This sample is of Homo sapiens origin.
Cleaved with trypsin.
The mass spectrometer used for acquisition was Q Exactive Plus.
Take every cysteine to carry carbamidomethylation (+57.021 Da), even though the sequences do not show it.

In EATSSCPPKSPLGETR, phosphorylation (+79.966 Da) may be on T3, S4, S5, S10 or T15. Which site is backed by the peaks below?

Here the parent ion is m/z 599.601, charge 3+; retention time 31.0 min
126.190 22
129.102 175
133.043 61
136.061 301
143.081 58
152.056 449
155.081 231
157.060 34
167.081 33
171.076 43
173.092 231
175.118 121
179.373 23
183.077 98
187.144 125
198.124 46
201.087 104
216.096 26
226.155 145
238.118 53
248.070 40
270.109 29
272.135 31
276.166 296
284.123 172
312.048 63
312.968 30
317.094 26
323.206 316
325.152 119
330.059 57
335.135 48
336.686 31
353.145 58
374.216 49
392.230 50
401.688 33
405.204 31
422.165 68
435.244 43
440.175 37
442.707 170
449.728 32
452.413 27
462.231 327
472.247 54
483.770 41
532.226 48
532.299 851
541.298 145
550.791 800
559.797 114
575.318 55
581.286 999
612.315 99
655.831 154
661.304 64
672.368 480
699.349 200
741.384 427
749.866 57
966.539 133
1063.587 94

It is S10, and not S5, that fits y10^2 at 581.286 and y11^2 at 661.304. What is seen for y2 at 276.166, y4 at 462.231 and y6 at 672.368 fits S10 and does not fit T15. The assignment to S10 agrees with y10^2 at 581.286 and y11^2 at 661.304, while the assignment to S4 does not. The modified site is S10, giving EATSSCPPKS(+79.97)PLGETR.

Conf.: 99%
Fragment assignments: C(cam) immonium (133.043) | a2 (173.092) | y1 (175.118) | b2-H2O (183.077) | b2 (201.087) | int. PK (226.155) | int. SC (248.070) | y2 (276.166) | b3-H2O (284.123) | int. PPK (323.206) | y6^2 (336.686) | y3 (405.204) | y8-H3PO4^2 (435.244) | y4 (462.231) | y9-H3PO4^2 (483.770) | y10-H3PO4^2 (532.299) | y5 (575.318) | y10^2 (581.286) | y11-H3PO4^2 (612.315) | y12-H3PO4^2 (655.831) | y11^2 (661.304) | y6 (672.368) | y13-H3PO4^2 (699.349) | y7-H3PO4 (741.384) | y14-H3PO4^2 (749.866) | y9-H3PO4 (966.539) | y10-H3PO4 (1063.587)